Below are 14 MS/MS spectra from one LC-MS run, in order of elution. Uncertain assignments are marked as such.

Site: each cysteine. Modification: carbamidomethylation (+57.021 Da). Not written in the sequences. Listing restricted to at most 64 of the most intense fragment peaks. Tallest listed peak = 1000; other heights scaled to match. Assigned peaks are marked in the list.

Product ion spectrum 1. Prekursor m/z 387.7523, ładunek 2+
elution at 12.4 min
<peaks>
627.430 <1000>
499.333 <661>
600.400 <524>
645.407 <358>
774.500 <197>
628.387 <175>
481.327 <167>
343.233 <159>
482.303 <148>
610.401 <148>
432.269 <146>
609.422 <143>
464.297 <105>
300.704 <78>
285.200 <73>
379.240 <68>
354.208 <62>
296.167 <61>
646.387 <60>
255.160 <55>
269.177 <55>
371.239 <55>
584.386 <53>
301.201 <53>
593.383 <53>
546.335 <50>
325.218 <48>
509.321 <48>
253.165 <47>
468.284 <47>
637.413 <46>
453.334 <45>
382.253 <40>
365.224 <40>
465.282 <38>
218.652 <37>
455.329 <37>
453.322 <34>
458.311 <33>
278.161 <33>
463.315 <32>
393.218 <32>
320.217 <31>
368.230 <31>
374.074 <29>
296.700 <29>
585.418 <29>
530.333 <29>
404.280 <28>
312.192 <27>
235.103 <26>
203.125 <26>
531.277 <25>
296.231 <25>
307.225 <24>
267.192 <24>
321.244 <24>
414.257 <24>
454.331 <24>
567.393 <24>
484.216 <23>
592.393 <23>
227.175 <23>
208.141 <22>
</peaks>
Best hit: unidentified
Measured neutral mass: 773.490 Da

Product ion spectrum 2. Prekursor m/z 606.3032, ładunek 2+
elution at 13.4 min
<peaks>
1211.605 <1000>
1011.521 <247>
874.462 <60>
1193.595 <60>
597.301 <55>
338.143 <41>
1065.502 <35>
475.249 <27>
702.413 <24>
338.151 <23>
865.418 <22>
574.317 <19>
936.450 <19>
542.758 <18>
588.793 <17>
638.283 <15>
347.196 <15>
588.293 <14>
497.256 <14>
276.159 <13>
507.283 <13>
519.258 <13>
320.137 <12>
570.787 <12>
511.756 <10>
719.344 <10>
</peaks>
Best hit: none found
Measured neutral mass: 1210.592 Da

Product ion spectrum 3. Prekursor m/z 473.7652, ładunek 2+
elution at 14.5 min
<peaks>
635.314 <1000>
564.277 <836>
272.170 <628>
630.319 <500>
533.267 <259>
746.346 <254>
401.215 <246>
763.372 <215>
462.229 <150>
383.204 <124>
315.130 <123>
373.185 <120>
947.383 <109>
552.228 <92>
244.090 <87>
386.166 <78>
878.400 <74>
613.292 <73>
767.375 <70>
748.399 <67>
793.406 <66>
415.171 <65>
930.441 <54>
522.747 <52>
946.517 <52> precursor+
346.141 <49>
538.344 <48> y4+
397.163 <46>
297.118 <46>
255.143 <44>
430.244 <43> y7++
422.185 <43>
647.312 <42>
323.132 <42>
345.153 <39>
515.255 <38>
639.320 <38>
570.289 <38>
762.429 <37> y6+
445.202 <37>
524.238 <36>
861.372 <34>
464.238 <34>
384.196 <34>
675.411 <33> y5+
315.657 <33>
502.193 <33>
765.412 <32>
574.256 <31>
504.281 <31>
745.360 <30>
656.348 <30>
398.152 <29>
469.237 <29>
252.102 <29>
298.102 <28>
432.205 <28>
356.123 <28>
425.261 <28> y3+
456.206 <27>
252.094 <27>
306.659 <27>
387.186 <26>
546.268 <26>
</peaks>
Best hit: SPSHLLHR (confidence 90%)
Elemental formula: C41H67N15O11 | Matched intensity: 4% | Taxon: Caulobacter vibrioides | Measured neutral mass: 945.516 Da | Residues whose order the peaks leave open: L6-R8

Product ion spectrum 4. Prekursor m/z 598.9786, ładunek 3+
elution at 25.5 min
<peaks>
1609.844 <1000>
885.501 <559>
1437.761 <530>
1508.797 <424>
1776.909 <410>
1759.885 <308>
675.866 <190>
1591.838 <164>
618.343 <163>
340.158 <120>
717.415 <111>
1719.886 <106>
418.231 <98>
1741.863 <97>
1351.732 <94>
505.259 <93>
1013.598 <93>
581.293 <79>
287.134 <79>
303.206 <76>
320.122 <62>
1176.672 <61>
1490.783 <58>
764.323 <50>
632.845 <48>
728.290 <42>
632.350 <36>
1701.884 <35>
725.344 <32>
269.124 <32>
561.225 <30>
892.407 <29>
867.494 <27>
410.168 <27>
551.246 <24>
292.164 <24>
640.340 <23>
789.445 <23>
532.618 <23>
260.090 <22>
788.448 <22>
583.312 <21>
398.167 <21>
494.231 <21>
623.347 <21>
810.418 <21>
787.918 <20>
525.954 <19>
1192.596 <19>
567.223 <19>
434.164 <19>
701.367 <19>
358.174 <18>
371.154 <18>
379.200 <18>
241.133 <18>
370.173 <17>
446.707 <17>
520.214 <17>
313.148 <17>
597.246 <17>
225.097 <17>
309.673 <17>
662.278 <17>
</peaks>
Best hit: unassigned
Measured neutral mass: 1793.914 Da

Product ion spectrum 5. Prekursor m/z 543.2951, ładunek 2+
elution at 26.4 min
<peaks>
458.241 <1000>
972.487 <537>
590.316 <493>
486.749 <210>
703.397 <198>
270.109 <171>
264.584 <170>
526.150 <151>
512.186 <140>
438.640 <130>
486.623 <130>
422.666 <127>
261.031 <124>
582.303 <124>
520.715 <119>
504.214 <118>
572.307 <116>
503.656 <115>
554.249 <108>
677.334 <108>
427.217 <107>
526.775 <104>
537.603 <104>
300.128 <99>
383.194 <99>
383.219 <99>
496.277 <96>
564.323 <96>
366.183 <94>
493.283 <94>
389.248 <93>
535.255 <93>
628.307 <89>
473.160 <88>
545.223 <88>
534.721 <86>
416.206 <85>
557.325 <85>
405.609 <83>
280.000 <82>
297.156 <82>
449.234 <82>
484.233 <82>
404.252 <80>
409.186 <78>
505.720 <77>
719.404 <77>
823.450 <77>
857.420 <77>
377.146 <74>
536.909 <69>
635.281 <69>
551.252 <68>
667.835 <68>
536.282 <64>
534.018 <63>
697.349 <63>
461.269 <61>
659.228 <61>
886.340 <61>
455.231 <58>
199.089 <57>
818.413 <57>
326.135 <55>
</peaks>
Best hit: no confident match
Measured neutral mass: 1084.576 Da

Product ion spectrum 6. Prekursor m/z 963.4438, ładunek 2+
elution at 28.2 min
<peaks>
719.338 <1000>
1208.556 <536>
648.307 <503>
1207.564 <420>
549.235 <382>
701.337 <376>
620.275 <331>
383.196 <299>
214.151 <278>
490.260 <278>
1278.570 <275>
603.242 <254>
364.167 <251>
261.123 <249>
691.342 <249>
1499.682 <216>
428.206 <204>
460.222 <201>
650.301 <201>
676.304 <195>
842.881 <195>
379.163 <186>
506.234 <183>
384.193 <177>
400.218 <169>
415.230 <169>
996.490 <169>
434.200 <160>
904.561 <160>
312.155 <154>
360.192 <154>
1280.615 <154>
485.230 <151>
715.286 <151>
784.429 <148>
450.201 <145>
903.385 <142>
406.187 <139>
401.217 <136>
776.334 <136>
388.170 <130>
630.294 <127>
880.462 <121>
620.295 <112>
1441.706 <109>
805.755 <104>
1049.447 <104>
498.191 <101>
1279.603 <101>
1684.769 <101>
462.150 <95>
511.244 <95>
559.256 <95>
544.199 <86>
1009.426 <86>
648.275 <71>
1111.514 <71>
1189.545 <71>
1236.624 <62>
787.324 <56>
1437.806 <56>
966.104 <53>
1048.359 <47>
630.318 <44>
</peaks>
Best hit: no peptide assigned
Measured neutral mass: 1924.873 Da

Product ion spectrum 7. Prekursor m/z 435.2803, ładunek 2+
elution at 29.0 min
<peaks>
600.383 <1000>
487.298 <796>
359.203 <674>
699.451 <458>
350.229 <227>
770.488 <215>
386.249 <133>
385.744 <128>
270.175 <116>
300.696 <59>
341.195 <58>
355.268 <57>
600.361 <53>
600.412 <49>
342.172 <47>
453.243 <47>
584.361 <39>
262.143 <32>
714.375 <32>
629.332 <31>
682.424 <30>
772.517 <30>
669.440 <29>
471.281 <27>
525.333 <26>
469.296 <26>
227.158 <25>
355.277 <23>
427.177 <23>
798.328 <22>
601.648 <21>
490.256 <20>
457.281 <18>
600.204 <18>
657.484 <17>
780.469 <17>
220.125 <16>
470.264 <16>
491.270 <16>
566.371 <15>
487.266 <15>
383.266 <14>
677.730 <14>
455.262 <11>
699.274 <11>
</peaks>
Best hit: unassigned
Measured neutral mass: 868.546 Da

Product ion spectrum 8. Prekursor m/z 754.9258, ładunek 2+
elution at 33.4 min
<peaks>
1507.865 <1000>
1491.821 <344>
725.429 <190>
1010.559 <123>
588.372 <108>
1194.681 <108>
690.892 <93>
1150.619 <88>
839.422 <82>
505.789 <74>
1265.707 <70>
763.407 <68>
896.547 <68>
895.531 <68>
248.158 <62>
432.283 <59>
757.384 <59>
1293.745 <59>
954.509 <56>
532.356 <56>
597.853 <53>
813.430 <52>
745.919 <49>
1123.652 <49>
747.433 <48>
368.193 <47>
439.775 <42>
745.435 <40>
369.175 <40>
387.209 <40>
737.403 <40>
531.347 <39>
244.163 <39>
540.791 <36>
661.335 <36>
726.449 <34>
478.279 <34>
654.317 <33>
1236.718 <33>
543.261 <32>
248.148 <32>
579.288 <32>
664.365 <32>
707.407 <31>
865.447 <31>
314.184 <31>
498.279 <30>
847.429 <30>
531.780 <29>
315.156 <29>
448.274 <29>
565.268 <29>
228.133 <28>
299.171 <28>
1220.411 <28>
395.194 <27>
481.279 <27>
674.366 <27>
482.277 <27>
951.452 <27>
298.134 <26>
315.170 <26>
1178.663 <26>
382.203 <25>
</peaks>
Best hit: no confident match
Measured neutral mass: 1507.837 Da

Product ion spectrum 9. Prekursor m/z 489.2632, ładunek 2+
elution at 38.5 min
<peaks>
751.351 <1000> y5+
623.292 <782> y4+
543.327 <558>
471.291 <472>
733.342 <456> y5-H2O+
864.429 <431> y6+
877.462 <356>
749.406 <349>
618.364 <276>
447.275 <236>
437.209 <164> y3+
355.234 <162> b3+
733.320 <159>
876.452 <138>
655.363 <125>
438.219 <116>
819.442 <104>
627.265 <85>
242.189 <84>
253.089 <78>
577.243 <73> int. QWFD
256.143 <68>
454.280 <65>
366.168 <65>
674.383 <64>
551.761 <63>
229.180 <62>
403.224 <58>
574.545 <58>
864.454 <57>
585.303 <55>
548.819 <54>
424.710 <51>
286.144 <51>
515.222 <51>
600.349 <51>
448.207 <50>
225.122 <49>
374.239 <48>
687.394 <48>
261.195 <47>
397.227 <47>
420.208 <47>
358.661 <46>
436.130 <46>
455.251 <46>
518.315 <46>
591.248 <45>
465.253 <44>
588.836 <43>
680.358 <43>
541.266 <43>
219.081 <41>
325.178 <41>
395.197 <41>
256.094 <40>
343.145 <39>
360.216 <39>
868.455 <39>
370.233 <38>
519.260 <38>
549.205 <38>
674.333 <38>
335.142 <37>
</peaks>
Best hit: LLQWFDR (confidence 50%) / none of these (confidence 50%)
Measured neutral mass: 976.512 Da

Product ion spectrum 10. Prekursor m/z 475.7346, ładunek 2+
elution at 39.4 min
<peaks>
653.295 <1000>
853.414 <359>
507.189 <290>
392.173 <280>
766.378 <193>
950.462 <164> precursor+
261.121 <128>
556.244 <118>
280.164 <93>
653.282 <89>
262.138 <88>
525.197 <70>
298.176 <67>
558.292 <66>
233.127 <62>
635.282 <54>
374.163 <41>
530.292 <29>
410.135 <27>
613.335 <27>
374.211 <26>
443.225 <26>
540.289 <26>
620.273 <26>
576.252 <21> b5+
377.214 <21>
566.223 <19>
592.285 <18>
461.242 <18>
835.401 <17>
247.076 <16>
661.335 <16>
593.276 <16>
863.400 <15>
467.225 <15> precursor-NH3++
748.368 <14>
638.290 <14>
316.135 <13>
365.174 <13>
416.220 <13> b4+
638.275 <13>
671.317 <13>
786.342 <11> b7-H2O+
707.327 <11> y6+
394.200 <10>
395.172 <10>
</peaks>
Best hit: DKATCVEK (confidence 50%) / none of these (confidence 50%)
Measured neutral mass: 949.455 Da

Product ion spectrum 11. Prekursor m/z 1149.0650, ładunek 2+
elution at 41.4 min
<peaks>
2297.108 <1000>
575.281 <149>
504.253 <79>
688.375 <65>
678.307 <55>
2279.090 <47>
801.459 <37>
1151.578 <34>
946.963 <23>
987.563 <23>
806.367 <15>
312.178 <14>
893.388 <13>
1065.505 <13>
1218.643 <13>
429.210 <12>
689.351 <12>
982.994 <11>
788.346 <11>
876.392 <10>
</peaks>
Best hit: unknown
Measured neutral mass: 2296.115 Da
Part of the spectrum fits: IGYASADQSWTESVLLAGQSGR, charge 2, m/z 1148.56; its peaks: y5+ 504.25, b7+ 678.31, y7+ 688.38, y8+ 801.46, b8+ 806.37, y10+ 987.56

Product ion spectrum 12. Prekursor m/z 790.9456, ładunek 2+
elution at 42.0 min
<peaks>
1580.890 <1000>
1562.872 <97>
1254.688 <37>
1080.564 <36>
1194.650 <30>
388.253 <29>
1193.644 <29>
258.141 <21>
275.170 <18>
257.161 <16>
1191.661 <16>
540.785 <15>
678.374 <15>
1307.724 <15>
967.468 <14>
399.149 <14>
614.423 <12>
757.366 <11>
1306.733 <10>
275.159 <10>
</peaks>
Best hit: unidentified
Measured neutral mass: 1579.877 Da

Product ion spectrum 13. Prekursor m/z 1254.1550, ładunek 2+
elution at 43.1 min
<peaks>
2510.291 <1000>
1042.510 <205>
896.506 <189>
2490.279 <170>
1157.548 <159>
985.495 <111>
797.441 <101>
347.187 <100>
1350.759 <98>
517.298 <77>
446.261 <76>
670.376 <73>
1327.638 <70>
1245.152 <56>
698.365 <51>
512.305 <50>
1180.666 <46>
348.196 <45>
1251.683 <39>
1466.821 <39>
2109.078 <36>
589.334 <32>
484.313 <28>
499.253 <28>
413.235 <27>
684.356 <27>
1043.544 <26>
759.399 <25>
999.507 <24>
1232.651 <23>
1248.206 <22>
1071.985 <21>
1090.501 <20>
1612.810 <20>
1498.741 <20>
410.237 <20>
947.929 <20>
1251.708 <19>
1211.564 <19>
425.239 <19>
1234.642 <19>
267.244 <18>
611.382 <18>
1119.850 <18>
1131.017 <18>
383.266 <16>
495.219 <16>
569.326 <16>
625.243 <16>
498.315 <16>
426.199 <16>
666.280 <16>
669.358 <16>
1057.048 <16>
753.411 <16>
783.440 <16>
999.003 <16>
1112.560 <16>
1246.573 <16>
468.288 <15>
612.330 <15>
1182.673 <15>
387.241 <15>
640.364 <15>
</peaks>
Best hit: none found
Measured neutral mass: 2506.295 Da
Part of the spectrum fits: VGELIGEVVNGLAVNGPEGNAAVEAK, charge 2, m/z 1253.66; its peaks: y4+ 446.26, b5+ 512.31, y5+ 517.30, b6+ 569.33, y8+ 759.40, b8+ 797.44, b9+ 896.51, y10+ 985.50, y11+ 1042.51, b14+ 1350.76

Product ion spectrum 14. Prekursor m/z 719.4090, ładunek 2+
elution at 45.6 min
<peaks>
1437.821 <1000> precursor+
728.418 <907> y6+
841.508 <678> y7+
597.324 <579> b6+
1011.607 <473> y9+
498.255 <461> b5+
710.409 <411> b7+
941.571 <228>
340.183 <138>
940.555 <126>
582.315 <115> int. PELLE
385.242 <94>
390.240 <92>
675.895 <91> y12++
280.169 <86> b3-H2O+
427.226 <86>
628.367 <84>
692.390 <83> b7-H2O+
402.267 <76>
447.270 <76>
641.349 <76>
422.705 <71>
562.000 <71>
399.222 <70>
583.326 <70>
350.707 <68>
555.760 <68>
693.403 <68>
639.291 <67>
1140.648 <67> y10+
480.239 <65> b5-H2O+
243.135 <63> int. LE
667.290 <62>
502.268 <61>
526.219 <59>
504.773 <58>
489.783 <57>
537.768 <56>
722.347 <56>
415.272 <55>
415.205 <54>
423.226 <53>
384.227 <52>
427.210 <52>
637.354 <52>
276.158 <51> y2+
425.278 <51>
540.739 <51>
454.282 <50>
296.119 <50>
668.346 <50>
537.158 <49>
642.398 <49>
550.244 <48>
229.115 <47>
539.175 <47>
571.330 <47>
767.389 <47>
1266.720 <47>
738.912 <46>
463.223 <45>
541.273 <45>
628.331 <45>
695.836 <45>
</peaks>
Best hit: SPLEAVLPELLEK (confidence 99%)
Elemental formula: C66H112N14O21 | Matched intensity: 61% | Taxon: Caulobacter vibrioides | Measured neutral mass: 1436.803 Da | Residues whose order the peaks leave open: P2-L3, P8-L11, E12-K13

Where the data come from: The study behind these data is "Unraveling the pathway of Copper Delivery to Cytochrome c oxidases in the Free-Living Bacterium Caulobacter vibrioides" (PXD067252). Organism of origin: Caulobacter vibrioides NA1000. Protein cleavage by trypsin. Mass spectrometer used: timsTOF Pro.